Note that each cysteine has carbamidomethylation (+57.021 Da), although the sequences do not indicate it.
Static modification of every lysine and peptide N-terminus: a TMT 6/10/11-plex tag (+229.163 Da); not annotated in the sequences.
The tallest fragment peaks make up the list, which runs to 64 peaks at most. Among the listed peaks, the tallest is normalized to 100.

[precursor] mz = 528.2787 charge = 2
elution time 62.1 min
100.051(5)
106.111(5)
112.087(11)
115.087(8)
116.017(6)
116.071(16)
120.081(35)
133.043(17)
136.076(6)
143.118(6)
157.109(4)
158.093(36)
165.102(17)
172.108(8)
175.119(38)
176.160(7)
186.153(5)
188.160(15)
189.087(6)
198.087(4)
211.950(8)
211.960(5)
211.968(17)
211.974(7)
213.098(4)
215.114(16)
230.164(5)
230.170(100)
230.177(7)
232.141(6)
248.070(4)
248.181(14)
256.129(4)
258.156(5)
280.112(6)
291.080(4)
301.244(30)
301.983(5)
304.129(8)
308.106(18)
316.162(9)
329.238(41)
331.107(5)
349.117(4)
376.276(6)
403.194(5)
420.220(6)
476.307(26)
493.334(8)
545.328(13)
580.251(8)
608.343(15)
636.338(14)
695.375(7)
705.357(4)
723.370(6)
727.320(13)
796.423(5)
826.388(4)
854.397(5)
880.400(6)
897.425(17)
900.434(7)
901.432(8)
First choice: VFCSTGR (99%)
Modified residues: only the fixed ones | Mass error: -0.4 ppm | Explained intensity: 59% | Backbone bonds with an ion: 6 of 6 | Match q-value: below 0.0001 | From protein: Histone deacetylase complex subunit SAP18 (Bin1, Q9VEX9) | Species: Drosophila melanogaster
Labelled peaks: 112.087: imm. R-NH3 | 120.081: imm. F | 133.043: imm. C(cam) | 157.109: y1-H2O | 158.093: y1-NH3 | 175.119: y1 | 215.114: y2-NH3 | 230.170: whole tag | 232.141: y2 | 301.244: a1 | 316.162: y3-NH3 | 329.238: b1 | 331.107: internal CST-H2O | 349.117: internal CST | 403.194: y4-NH3 | 420.220: y4 | 476.307: b2 | 580.251: y5 | 608.343: a3 | 636.338: b3 | 695.375: a4 | 705.357: b4-H2O | 723.370: b4 | 727.320: y6

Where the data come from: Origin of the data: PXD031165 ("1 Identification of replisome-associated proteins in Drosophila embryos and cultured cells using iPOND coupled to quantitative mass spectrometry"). Sample from Drosophila melanogaster. Sample conditions: material: whole embryos; time: 3-5 h after egg laying (post-MZT); extract: iPOND streptavidin pull-down of EdU-labelled nascent chromatin; multiplexed conditions: EdU pulse and thymidine chase replicates. Digestion protease: trypsin. Precursor fragmentation: HCD.